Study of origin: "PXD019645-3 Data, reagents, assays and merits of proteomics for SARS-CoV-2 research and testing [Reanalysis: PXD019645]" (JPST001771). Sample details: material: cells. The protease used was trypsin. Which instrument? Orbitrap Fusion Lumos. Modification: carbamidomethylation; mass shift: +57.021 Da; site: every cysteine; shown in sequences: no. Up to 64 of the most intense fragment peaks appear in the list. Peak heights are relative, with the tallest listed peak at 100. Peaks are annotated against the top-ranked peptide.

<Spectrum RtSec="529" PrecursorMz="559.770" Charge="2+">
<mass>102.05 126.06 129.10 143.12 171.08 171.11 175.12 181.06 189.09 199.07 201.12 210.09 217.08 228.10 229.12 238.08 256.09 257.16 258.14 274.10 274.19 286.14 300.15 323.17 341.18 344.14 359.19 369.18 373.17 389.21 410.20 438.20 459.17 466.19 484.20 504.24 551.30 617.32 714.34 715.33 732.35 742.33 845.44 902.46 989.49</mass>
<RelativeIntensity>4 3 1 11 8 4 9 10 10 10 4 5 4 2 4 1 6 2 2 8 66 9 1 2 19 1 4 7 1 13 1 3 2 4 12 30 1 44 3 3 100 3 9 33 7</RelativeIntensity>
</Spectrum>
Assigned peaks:
175.12 y1
274.19 y2
389.21 y3
504.24 y4
617.32 y5
732.35 y6
845.44 y7
902.46 y8
989.49 y9
217.08 b2
274.10 b3
257.16 y2-NH3
714.34 y6-H2O
715.33 y6-NH3
199.07 b2-H2O
256.09 b3-H2O
369.18 b4-H2O
484.20 b5-H2O
102.05 a1
189.09 a2
143.12 int GL-CO
171.11 int GL
201.12 int LD-CO
229.12 int LD
258.14 int SGL
286.14 int GLD
344.14 int DID
373.17 int SGLD
459.17 int DIDD
Proposed peptides:
- ESGLDIDDVR: almost certain
Modifications: none | Chemical formula: C45H75N13O20 | Explained intensity: 86% | Bonds covered: 9 of 9 | Order not shown by the fragments: none